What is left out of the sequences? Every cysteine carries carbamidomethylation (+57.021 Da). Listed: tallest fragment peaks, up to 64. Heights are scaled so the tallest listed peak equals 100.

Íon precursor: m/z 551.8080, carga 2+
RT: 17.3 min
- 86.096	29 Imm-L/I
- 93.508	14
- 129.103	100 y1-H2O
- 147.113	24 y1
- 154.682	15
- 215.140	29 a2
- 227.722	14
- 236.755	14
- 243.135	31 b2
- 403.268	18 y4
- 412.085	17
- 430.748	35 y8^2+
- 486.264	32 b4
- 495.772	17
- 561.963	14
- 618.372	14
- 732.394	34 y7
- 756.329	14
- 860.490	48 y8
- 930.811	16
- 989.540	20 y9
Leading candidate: IEKDVN[Deamidated]GAKK
Estimated probability: 0.98
PTMs: deamidation on N6
Monoisotopic mass: 1101.6030 Da
Error: -1.4 ppm
Intensity explained: 73%
Cleavages seen: 6 of 9
Neutral mass: 1101.601 Da
Stretches of unproven order: V5-N6, G7-K9

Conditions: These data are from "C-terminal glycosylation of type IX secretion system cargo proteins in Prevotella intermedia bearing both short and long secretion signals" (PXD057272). Species sampled: Prevotella intermedia ATCC 25611 = DSM 20706. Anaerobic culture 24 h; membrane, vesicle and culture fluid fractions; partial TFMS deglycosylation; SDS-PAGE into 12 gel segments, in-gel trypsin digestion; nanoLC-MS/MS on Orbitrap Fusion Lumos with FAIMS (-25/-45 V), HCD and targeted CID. Experimental condition: strain: ATCC 25611; medium: brain-heart infusion and tryptic soy broth with hemin, vitamin K and cysteine; time: 24 h growth. The digestion used trypsin. MS/MS acquired on Orbitrap Fusion Lumos.